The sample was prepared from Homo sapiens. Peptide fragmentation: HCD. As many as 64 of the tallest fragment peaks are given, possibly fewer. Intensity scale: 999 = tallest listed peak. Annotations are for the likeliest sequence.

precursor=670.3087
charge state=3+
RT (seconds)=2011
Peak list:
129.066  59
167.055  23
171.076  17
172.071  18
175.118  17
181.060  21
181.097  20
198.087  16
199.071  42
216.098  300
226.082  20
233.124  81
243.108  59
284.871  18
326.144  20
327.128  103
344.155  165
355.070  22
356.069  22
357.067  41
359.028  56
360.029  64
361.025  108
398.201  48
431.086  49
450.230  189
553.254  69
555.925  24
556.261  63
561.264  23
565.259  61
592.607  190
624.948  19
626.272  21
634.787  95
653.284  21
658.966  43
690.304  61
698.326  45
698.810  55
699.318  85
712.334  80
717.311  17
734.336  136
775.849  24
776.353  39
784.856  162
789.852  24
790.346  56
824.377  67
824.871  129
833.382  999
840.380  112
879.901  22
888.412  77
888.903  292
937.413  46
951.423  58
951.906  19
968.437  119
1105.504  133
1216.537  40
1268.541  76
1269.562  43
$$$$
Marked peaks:
* 175.118 = y1
* 198.087 = b2-H2O
* 199.071 = b2-NH3
* 216.098 = b2
* 243.108 = internal-NQ
* 326.144 = b3-H2O
* 327.128 = b3-NH3
* 344.155 = b3
* 398.201 = internal-QPTA
* 450.230 = y4
* 553.254 = y9++
* 555.925 = y14+++
* 561.264 = internal-PTAQY
* 565.259 = y5
* 626.272 = y10-NH3++
* 634.787 = y10++
* 690.304 = y11-NH3++
* 698.326 = internal-PTAQYH
* 698.810 = y11++
* 712.334 = y6
* 734.336 = y12++
* 775.849 = y13-H2O++
* 776.353 = y13-NH3++
* 784.856 = y13++
* 824.377 = y14-H2O++
* 824.871 = y14-NH3++
* 833.382 = y14++
* 840.380 = y7
* 888.412 = y15-H2O++
* 888.903 = y15-NH3++
* 951.423 = y8-NH3
* 968.437 = y8
* 1105.504 = y9
* 1268.541 = y10
First choice: TNQPTAQYHQQFN[+0.9840]TSSR
Match confidence: 99%
Lower-ranked matches: none close
Calculated mass: 2007.9035 Da; Precursor error: +0.4 ppm; Backbone bonds with an ion: 13 of 16; From protein: RIB43A-like with coiled-coils protein 1 (RIBC1, Q8N443); Neutral mass: 2007.904 Da